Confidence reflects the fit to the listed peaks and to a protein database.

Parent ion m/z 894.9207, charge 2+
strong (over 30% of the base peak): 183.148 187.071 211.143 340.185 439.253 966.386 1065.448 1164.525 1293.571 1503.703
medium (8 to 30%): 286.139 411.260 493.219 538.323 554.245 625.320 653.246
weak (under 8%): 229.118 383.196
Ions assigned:
y4 493.219
y5 653.246
y8 966.386
y9 1065.448
y10 1164.525
y11 1293.571
y13 1503.703
b2 187.071
b3 286.139
b4 383.196
b6 625.320
internal-PI-CO 183.148
internal-PI 211.143
internal-EV 229.118
internal-PIE 340.185
internal-EVPI 439.253
internal-PIEVV 538.323
Proposed peptides: {"GEVPIEVVANQC[Carbamidomethyl]GTC[Carbamidomethyl]R": "near certain, 99%"}
Elemental formula: C72H121N23O26S2 | Calculated monoisotopic mass: 1787.8295 Da | Error: -1.5 ppm | Backbone bonds with an ion: 9 of 15 | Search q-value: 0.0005

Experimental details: Hand-picked colonies rinsed in filtered seawater, collected on 0.2 µm filters and flash frozen; SDS protein extraction, tube-gel trypsin digestion; 4 h C18 nanoLC gradient on a Q Exactive HF, MS1 m/z 380-1280, data-dependent acquisition. Recorded for this sample: organism: Trichodesmium; material: colonies of mixed morphology; setting: open ocean surface, subtropical Atlantic; extract: SDS protein extract, tryptic digest. Enzymatic digestion was performed using trypsin. The instrument in this experiment was Q Exactive HF.